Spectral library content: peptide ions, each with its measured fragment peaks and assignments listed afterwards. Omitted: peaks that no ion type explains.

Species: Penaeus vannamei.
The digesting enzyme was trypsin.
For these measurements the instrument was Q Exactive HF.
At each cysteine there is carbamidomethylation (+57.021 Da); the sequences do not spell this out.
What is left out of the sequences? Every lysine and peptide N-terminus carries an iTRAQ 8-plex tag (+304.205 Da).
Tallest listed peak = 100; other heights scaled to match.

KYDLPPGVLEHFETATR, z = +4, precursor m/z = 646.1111
110.071: 100% "immonium H";
724.361: 46% "y6";
431.212: 26% "y7++";
577.291: 26% "y5";
861.414: 25% "y7";
175.119: 24% "y1";
727.371: 24% "y13++";
136.075: 22% "immonium Y";
508.302: 21% "b3++";
990.468: 16% "y8";
448.251: 13% "y4";
1356.688: 13% "y12"
Confidence: 99%